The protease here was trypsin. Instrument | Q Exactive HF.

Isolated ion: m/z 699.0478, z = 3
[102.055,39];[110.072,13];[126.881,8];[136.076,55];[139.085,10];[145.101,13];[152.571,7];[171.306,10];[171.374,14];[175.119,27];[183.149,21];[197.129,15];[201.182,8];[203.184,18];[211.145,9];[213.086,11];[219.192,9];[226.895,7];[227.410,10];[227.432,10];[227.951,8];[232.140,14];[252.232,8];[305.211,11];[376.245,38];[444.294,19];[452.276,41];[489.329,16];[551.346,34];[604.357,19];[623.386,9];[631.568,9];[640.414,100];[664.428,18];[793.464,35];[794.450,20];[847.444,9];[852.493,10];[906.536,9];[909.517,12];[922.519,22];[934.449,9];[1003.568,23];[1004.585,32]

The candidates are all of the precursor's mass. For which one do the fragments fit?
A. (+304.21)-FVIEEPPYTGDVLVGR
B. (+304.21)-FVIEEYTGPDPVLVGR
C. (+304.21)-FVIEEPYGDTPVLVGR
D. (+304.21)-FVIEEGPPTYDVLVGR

(B)

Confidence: firm
Peak labels: 102.055 is imm(E), 136.076 is imm(Y), 175.119 is y1, 197.129 is int PV, 213.086 is int PD, 232.140 is y2, 305.211 is cleaved tag, 444.294 is y4, 452.276 is b1, 551.346 is b2, 623.386 is y6-NH3, 640.414 is y6, 664.428 is b3, 793.464 is b4, 852.493 is y8, 909.517 is y9, 922.519 is b5